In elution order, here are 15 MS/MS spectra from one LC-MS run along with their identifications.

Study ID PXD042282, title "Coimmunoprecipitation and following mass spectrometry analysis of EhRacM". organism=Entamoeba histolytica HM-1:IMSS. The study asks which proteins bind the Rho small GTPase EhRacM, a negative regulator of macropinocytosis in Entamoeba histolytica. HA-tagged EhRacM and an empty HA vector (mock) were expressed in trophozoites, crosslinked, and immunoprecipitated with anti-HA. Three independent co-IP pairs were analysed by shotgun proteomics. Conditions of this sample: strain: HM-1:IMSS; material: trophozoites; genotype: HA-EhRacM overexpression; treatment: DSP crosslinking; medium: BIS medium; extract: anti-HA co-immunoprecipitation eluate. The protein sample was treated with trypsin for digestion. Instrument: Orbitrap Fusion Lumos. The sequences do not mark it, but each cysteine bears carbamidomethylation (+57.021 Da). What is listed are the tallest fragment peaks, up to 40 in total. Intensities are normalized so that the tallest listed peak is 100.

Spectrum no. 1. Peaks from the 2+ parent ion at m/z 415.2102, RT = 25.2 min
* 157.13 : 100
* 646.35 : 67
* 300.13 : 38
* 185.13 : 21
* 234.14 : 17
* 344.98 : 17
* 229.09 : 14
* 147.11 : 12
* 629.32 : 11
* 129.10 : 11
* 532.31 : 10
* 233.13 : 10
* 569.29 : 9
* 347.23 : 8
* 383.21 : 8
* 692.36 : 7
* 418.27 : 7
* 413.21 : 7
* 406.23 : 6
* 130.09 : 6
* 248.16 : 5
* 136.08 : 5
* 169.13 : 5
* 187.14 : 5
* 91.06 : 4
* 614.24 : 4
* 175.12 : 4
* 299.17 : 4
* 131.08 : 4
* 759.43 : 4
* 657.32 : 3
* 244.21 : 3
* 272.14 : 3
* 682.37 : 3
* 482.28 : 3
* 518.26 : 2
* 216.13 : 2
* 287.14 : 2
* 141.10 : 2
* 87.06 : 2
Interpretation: M[Oxidation]LYSATK
Assignment confidence: probable, 90%
Mass error: +0.9 ppm
Cleavages seen: 5 of 6
Organism: Entamoeba histolytica
Annotation: 129.10 y1-H2O | 130.09 y1-NH3 | 136.08 immonium Y | 147.11 y1 | 233.13 a2 | 248.16 y2 | 383.21 p-CH4SO++ | 406.23 y4 | 518.26 b5-CH4SO | 569.29 y5 | 682.37 y6

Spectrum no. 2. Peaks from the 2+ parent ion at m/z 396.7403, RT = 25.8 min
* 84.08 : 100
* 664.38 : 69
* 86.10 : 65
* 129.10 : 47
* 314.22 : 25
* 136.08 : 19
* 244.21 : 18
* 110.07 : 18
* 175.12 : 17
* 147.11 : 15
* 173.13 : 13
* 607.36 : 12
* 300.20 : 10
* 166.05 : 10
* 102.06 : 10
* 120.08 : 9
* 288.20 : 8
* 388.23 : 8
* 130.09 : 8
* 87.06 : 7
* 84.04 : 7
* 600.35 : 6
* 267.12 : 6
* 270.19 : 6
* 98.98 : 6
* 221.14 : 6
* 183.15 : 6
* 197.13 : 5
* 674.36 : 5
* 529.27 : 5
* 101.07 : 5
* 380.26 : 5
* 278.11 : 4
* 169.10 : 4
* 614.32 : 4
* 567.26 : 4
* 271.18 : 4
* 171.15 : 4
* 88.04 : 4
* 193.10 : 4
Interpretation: KGGYVLR
Assignment confidence: probable, 95%
Mass error: +0.9 ppm
Cleavages seen: 4 of 6
Annotation: 84.08 immonium K-NH3 | 86.10 immonium L/I | 136.08 immonium Y | 169.10 b2-NH3 | 175.12 y1 | 270.19 y2-H2O | 271.18 y2-NH3 | 278.11 int(GGY) | 288.20 y2 | 388.23 p-NH3++ | 600.35 b6-H2O | 607.36 y5 | 664.38 y6

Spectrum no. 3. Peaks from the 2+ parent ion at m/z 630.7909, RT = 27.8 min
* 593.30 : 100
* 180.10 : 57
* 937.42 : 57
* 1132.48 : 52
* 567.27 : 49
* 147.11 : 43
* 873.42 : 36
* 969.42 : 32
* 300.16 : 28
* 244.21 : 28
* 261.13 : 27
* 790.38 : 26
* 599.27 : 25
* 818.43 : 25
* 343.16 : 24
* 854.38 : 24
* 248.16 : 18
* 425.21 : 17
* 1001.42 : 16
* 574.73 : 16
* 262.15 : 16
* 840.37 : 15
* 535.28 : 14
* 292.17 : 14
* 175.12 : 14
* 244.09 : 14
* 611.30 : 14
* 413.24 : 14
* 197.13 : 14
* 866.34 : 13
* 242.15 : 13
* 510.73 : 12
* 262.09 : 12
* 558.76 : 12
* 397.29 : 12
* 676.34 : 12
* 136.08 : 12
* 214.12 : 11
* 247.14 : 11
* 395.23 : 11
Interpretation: KYENDSEFTK
Assignment confidence: confident, 99%
Mass error: +0.2 ppm
Cleavages seen: 7 of 9
Organism: Entamoeba histolytica
Annotation: 136.08 immonium Y | 147.11 y1 | 248.16 y2 | 292.17 b2 | 395.23 y3 | 611.30 y5 | 840.37 y7 | 969.42 y8 | 1132.48 y9

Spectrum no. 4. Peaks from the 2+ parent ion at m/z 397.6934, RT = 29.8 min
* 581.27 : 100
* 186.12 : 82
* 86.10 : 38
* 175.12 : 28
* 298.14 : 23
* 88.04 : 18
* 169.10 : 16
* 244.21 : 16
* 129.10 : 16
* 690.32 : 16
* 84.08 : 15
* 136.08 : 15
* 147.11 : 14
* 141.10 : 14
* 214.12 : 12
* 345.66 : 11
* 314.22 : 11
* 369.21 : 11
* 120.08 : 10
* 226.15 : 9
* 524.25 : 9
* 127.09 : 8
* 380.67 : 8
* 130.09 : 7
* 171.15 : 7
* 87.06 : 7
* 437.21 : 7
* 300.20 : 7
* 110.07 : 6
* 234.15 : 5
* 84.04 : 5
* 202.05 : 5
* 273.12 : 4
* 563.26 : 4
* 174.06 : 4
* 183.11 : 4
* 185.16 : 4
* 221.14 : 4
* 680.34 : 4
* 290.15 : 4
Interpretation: NVGSFDR
Assignment confidence: confident, 99%
Mass error: +0.5 ppm
Cleavages seen: 6 of 6
Organism: Entamoeba histolytica
Annotation: 87.06 a1 | 88.04 immonium D | 120.08 immonium F | 175.12 y1 | 186.12 a2 | 214.12 b2 | 273.12 y2-NH3 | 290.15 y2 | 437.21 y3 | 524.25 y4 | 563.26 y5-H2O | 581.27 y5 | 680.34 y6

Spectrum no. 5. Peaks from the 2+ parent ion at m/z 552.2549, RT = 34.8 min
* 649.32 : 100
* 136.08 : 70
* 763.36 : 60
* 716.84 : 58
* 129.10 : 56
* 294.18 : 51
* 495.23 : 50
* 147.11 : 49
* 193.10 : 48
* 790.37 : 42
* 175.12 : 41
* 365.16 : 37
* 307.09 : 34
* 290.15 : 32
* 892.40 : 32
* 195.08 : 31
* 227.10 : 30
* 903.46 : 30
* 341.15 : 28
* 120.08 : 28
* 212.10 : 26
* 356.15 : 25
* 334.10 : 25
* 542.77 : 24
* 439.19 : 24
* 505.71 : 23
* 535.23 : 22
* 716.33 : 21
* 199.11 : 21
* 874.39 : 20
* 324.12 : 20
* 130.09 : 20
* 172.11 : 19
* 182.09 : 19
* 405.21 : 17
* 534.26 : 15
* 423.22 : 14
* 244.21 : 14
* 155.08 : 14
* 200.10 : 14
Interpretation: NPENPEEFK
Assignment confidence: confident, 99%
Mass error: +1.9 ppm
Cleavages seen: 7 of 8
Organism: Entamoeba histolytica
Annotation: 120.08 immonium F | 129.10 y1-H2O | 130.09 y1-NH3 | 147.11 y1 | 195.08 b2-NH3 | 199.11 int(PE-CO) | 212.10 b2 | 227.10 int(PE) | 294.18 y2 | 324.12 b3-NH3 | 341.15 b3 | 356.15 int(PEE) | 405.21 y3-H2O | 423.22 y3 | 495.23 y8++ | 534.26 y4-H2O | 649.32 y5 | 763.36 y6 | 874.39 y7-H2O | 892.40 y7

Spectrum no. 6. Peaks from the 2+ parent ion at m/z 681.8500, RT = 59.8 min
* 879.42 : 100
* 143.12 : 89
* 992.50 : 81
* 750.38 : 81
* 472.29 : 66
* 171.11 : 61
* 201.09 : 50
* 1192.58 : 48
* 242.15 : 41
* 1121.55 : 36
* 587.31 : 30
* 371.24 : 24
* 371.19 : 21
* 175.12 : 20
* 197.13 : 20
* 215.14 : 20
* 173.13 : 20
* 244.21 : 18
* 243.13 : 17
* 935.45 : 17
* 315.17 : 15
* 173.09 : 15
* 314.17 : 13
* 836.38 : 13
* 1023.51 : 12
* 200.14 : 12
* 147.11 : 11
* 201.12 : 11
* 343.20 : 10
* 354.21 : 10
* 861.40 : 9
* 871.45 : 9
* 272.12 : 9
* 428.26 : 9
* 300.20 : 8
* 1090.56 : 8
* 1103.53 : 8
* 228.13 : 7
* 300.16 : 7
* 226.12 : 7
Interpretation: GIAELEYDTPVR
Assignment confidence: confident, 99%
Mass error: +2.0 ppm
Cleavages seen: 9 of 11
Annotation: 143.12 a2 | 171.11 b2 | 173.09 int(AE-CO) | 175.12 y1 | 197.13 int(PV) | 201.09 int(AE) | 215.14 int(EL-CO) | 242.15 b3 | 243.13 int(EL) | 314.17 int(IAE) | 343.20 a4 | 354.21 y3-NH3 | 371.19 b4 | 371.24 y3 | 472.29 y4 | 587.31 y5 | 750.38 y6 | 861.40 y7-H2O | 879.42 y7 | 992.50 y8 | 1103.53 y9-H2O | 1121.55 y9 | 1192.58 y10

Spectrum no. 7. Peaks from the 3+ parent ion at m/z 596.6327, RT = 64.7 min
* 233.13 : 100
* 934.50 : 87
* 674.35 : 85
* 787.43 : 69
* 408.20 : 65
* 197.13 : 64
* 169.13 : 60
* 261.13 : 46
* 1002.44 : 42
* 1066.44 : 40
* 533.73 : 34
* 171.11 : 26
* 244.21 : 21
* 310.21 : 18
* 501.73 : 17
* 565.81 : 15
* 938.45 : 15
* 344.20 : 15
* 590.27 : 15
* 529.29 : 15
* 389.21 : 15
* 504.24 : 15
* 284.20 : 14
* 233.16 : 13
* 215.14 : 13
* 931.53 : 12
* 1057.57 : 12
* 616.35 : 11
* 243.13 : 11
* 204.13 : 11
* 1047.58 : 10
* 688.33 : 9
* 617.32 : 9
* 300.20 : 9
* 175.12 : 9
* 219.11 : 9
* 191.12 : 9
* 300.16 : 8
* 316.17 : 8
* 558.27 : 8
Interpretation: IGLEPVLPSEFHM[Oxidation]M[Oxidation]R
Assignment confidence: probable, 90%
Mass error: +0.9 ppm
Cleavages seen: 6 of 14
Organism: Entamoeba histolytica
Annotation: 171.11 b2 | 175.12 y1 | 284.20 b3 | 501.73 y8-CH4SO++ | 533.73 y8++ | 558.27 y9-CH4SO++ | 590.27 y9++ | 688.33 y11++ | 1002.44 y8-CH4SO | 1066.44 y8

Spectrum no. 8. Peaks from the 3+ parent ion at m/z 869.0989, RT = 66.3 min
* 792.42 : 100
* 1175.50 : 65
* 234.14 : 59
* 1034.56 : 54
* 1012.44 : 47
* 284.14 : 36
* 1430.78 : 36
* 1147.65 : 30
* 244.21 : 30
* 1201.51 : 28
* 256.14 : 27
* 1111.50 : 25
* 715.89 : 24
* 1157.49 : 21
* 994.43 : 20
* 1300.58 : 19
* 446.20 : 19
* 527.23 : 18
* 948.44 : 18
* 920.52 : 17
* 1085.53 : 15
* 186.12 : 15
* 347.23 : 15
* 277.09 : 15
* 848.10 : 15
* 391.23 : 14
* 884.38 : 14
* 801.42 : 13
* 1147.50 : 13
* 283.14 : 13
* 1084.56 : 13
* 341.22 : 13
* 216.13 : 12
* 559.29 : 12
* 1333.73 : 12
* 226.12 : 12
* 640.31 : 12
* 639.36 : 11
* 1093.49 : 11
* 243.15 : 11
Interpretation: EM[Oxidation]LHLEDQYPWLNKPNAYISK
Assignment confidence: confident, 99%
Mass error: +2.5 ppm
Cleavages seen: 13 of 20
Annotation: 216.13 y2-H2O | 234.14 y2 | 243.15 int(NK) | 256.14 int(PW-CO) | 277.09 b2 | 283.14 int(PNA) | 284.14 int(PW) | 347.23 y3 | 446.20 int(PNAY) | 527.23 b4 | 559.29 int(PNAYI) | 639.36 int(PWLNK) | 640.31 b5 | 715.89 y12++ | 792.42 y7 | 884.38 b7 | 920.52 y8 | 948.44 b8-CH4SO | 994.43 b8-H2O | 1012.44 b8 | 1034.56 y9 | 1111.50 b9-CH4SO | 1147.50 a9 | 1147.65 y10 | 1157.49 b9-H2O | 1175.50 b9 | 1333.73 y11 | 1430.78 y12

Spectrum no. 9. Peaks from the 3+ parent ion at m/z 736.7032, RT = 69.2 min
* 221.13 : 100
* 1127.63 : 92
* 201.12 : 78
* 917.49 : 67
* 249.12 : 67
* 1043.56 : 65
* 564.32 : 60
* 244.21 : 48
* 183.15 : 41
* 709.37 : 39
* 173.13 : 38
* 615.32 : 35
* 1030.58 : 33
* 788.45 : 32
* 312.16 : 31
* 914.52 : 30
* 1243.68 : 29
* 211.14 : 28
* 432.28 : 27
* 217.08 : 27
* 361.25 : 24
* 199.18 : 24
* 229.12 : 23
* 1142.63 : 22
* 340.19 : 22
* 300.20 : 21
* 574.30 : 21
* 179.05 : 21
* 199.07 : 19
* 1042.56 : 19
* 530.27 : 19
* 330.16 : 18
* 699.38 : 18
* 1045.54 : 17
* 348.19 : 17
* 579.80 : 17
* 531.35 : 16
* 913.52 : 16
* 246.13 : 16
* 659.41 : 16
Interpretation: TFVTDETSEAPLEEQVATLK
Assignment confidence: confident, 99%
Mass error: +1.5 ppm
Cleavages seen: 10 of 19
Organism: Entamoeba histolytica
Annotation: 173.13 int(VT-CO) | 183.15 int(PL-CO) | 199.07 int(TD-H2O) | 201.12 int(VT) | 211.14 int(PL) | 217.08 int(TD) | 221.13 a2 | 249.12 b2 | 340.19 int(PLE) | 348.19 b3 | 361.25 y3 | 432.28 y4 | 531.35 y5 | 564.32 y10++ | 659.41 y6 | 788.45 y7 | 917.49 y8 | 1030.58 y9 | 1127.63 y10

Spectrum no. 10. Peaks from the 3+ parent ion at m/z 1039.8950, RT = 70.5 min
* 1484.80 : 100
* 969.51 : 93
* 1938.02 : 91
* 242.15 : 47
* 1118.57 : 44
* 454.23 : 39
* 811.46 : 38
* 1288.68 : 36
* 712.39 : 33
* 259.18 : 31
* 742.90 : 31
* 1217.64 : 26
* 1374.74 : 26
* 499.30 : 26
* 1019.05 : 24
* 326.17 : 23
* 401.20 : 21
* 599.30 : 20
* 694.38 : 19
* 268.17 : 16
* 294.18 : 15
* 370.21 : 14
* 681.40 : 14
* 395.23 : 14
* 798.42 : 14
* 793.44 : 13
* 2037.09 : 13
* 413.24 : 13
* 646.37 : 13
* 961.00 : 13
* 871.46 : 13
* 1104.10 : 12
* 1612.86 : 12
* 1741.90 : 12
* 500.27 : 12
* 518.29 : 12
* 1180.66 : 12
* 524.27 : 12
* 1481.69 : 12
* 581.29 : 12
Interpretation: GIAQPTITEGIVPVEQPVAVTQEEIDKQK
Assignment confidence: confident, 99%
Mass error: +0.9 ppm
Cleavages seen: 14 of 28
Organism: Entamoeba histolytica
Annotation: 242.15 b3 | 268.17 int(PVA) | 326.17 int(PVE) | 370.21 b4 | 401.20 int(ITEG) | 413.24 int(PTIT) | 454.23 int(PVEQ) | 518.29 y4 | 599.30 int(PTITEG) | 681.40 b7 | 694.38 y12++ | 742.90 y13++ | 798.42 y14-NH3++ | 871.46 y15++ | 961.00 y17-NH3++ | 969.51 y17++ | 1019.05 y18++ | 1104.10 y20++ | 1118.57 y9 | 1180.66 b12 | 1217.64 y10 | 1288.68 y11 | 1374.74 y25++ | 1484.80 y13 | 1612.86 y14 | 1741.90 y15 | 1938.02 y17 | 2037.09 y18

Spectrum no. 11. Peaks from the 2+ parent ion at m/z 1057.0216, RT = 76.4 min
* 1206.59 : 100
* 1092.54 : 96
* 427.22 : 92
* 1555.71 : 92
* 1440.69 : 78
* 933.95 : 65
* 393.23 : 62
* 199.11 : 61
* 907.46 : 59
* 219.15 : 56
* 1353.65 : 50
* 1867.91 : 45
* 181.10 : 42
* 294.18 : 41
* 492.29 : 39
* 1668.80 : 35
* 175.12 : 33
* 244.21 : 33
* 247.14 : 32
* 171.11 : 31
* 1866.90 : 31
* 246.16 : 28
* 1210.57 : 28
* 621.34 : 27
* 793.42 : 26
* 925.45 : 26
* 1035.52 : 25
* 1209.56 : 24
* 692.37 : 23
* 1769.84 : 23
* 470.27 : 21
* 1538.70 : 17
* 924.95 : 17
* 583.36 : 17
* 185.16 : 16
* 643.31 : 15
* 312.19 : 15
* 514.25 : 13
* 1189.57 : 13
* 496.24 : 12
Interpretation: VFPTLDSFNGQNTAEVFAR
Assignment confidence: confident, 99%
Mass error: +0.5 ppm
Cleavages seen: 17 of 18
Organism: Entamoeba histolytica
Annotation: 171.11 int(PT-CO) | 175.12 y1 | 181.10 int(PT-H2O) | 199.11 int(PT) | 219.15 a2 | 246.16 y2 | 247.14 b2 | 294.18 int(PTL-H2O) | 312.19 int(PTL) | 393.23 y3 | 427.22 int(PTLD) | 492.29 y4 | 514.25 int(PTLDS) | 621.34 y5 | 692.37 y6 | 793.42 y7 | 907.46 b8 | 924.95 y17-H2O++ | 925.45 y17-NH3++ | 933.95 y17++ | 1035.52 y9 | 1092.54 y10 | 1206.59 b11 | 1353.65 y12 | 1440.69 y13 | 1538.70 y14-NH3 | 1555.71 y14 | 1668.80 y15 | 1769.84 y16 | 1866.90 y17 | 1867.91 y17 isotope

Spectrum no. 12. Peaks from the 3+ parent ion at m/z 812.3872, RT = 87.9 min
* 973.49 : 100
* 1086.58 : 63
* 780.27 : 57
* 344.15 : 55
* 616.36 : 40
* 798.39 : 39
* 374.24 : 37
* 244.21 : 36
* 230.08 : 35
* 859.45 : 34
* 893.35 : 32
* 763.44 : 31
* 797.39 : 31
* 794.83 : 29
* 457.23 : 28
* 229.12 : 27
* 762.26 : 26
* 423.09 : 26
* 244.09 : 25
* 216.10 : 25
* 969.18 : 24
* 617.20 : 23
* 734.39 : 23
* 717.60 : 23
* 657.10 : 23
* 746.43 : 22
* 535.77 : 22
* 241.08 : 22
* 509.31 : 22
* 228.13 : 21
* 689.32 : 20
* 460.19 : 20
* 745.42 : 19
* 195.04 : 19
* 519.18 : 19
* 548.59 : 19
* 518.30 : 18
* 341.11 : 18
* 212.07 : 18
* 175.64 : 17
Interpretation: DNEEEYIVEDIINNEEINLK
Assignment confidence: confident, 99%
Mass error: +0.4 ppm
Cleavages seen: 10 of 19
Organism: Entamoeba histolytica
Annotation: 212.07 b2-H2O | 216.10 int(NE-CO) | 228.13 int(IN) | 229.12 int(VE) | 230.08 b2 | 244.09 int(NE) | 341.11 b3-H2O | 344.15 int(VED) | 374.24 y3 | 457.23 int(IVED) | 616.36 y5 | 617.20 b5 | 745.42 y6 | 762.26 b6-H2O | 780.27 b6 | 859.45 y7 | 893.35 b7 | 973.49 y8 | 1086.58 y9

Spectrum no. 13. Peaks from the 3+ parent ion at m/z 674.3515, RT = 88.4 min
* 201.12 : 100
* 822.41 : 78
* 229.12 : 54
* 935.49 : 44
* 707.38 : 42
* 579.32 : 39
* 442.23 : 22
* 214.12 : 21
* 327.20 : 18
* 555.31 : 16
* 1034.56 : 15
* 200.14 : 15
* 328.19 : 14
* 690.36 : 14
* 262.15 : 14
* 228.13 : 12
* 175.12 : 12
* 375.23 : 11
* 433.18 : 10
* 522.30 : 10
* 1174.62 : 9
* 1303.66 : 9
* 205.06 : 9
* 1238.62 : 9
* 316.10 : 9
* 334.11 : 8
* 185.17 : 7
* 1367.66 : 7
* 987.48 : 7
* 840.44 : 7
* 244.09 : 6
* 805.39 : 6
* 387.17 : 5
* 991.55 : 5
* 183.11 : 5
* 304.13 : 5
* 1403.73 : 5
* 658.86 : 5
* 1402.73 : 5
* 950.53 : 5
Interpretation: DIVNIVEGM[Oxidation]VLDQGFLSR
Assignment confidence: confident, 99%
Mass error: +1.4 ppm
Cleavages seen: 16 of 17
Organism: Entamoeba histolytica
Annotation: 175.12 y1 | 200.14 int(NI-CO) | 201.12 a2 | 205.06 int(GM[Oxidation]) | 214.12 int(VN) | 228.13 int(NI) | 229.12 b2 | 244.09 int(DQ) | 262.15 y2 | 304.13 int(GM[Oxidation]V) | 316.10 int(EGM[Oxidation]-H2O) | 327.20 int(IVN) | 328.19 b3 | 334.11 int(EGM[Oxidation]) | 375.23 y3 | 433.18 int(VEGM[Oxidation]) | 442.23 b4 | 522.30 y4 | 555.31 b5 | 579.32 y5 | 690.36 y6-NH3 | 707.38 y6 | 805.39 y7-NH3 | 822.41 y7 | 840.44 b8 | 935.49 y8 | 987.48 b9 | 1034.56 y9 | 1174.62 y11-CH4SO | 1238.62 y11 | 1303.66 y12-CH4SO | 1367.66 y12 | 1402.73 y13-CH4SO | 1403.73 y13-CH4SO isotope

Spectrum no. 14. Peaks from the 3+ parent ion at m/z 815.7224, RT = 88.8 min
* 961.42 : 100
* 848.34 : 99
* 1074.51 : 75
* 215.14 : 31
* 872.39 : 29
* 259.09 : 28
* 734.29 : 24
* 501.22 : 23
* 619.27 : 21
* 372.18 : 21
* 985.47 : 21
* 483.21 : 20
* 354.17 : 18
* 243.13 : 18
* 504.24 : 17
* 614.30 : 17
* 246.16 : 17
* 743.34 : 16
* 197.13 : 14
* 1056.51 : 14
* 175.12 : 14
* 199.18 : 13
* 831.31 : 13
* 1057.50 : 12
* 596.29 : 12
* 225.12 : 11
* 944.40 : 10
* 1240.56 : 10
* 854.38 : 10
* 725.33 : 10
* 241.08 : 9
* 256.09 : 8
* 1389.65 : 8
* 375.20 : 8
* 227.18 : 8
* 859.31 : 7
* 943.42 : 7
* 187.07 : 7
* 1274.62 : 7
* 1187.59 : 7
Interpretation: EIEEIEELADSIILNDDEEAR
Assignment confidence: confident, 99%
Mass error: +0.5 ppm
Cleavages seen: 19 of 20
Organism: Entamoeba histolytica
Annotation: 175.12 y1 | 187.07 int(AD) | 199.18 int(II-CO) | 215.14 a2 | 225.12 b2-H2O | 227.18 int(II) | 241.08 int(EE-H2O) | 243.13 b2 | 246.16 y2 | 259.09 int(EE) | 354.17 b3-H2O | 372.18 b3 | 375.20 y3 | 483.21 b4-H2O | 501.22 b4 | 504.24 y4 | 596.29 b5-H2O | 614.30 b5 | 619.27 y5 | 725.33 b6-H2O | 734.29 y6 | 743.34 b6 | 831.31 y7-NH3 | 848.34 y7 | 854.38 b7-H2O | 872.39 b7 | 944.40 y8-NH3 | 961.42 y8 | 985.47 b8 | 1056.51 b9 | 1074.51 y9 | 1187.59 y10 | 1240.56 b11-H2O | 1274.62 y11 | 1389.65 y12

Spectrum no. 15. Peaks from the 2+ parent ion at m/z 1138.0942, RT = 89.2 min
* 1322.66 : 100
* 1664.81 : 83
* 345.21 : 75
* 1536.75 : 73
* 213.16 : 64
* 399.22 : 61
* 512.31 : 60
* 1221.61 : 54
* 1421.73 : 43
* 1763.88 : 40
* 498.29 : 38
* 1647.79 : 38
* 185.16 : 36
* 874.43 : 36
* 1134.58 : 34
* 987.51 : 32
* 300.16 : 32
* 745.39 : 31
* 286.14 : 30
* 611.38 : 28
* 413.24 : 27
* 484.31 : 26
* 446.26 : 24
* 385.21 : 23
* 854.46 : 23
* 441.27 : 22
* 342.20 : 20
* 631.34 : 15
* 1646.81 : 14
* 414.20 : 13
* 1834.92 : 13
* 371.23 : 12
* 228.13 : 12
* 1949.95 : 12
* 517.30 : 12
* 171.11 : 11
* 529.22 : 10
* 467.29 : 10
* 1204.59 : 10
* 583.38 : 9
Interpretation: VLLDAVQDVTSFLENNATPTK
Assignment confidence: confident, 99%
Mass error: -0.2 ppm
Cleavages seen: 17 of 20
Organism: Entamoeba histolytica
Annotation: 171.11 int(AV) | 185.16 a2 | 213.16 b2 | 228.13 int(VQ) | 286.14 int(DAV) | 300.16 int(LDA) | 342.20 int(LLD) | 345.21 y3 | 399.22 int(LDAV) | 413.24 int(LLDA) | 414.20 int(DAVQ) | 441.27 b4 | 446.26 y4 | 484.31 a5 | 512.31 b5 | 517.30 y5 | 583.38 a6 | 611.38 b6 | 631.34 y6 | 745.39 y7 | 854.46 b8 | 874.43 y8 | 987.51 y9 | 1134.58 y10 | 1204.59 y11-NH3 | 1221.61 y11 | 1322.66 y12 | 1421.73 y13 | 1536.75 y14 | 1646.81 y15-H2O | 1647.79 y15-NH3 | 1664.81 y15 | 1763.88 y16 | 1834.92 y17 | 1949.95 y18